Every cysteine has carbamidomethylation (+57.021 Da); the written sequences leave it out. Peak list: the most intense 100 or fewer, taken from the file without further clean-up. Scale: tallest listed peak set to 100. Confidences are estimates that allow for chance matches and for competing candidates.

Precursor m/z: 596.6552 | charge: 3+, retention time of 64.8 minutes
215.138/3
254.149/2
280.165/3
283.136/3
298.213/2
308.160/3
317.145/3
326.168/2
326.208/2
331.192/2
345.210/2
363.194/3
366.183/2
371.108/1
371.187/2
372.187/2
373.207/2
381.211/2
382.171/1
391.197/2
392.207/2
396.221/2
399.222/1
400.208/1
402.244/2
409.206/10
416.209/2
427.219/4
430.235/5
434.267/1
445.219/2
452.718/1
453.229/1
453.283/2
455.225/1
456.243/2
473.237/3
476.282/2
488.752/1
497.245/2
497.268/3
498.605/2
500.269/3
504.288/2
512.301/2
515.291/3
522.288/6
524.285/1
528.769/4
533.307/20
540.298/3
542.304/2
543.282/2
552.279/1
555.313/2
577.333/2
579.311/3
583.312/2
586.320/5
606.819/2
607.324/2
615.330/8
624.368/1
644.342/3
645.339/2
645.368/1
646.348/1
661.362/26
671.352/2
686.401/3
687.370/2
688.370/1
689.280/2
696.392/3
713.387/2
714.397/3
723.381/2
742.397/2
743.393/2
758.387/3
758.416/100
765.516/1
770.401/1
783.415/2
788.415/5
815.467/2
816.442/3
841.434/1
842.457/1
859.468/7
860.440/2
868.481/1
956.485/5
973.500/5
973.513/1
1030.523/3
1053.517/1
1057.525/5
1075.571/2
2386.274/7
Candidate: EITTLGVTNTPQGITSR [0.99]
Theoretical neutral mass: 1786.9425 Da
Backbone bonds with an ion: 9 of 16
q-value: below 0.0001
Assigned peaks: 215.138 a2, 317.145 int TNT, 326.168 b3-H2O, 363.194 y3, 372.187 int GVTN, 373.207 int TTLG, 396.221 int PQGI, 427.219 b4-H2O, 430.235 y8^2, 476.282 y4, 497.268 int PQGIT, 515.291 y5-H2O, 528.769 y10-H2O^2, 533.307 y5, 540.298 b5-H2O, 606.819 y12-H2O^2, 607.324 y12-NH3^2, 615.330 b6, 644.342 y6-NH3, 661.362 y6, 696.392 b7-H2O, 714.397 b7, 758.416 y7, 815.467 b8, 859.468 y8, 956.485 y9-NH3, 973.500 y9, 1030.523 b10, 1057.525 y10-NH3

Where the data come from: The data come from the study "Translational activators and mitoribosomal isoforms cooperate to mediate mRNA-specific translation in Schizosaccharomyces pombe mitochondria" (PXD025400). The analysed material came from Schizosaccharomyces pombe 927. The study identifies translational activators (Cbp7, Cbp8) and partners controlling Cytb and Cox1 synthesis in fission yeast mitochondria. cMyc-tagged Cbp7, Mrh5 and Ppr4 were immunoprecipitated from mitochondrial extracts, with an untagged wild type as control, and co-purifying proteins were identified by LC-MS/MS. Anti-cMyc immunoprecipitation from mitochondria (Mg2+), short SDS-PAGE migration, Coomassie staining, in-gel trypsin digestion; nanoElute C18 Aurora column 100 min gradient, timsTOF Pro PASEF DDA, m/z 100-1700. Sample conditions: material: mitochondria; extract: anti-cMyc immunoprecipitate. The protease used was trypsin. What were the spectra measured on? timsTOF Pro.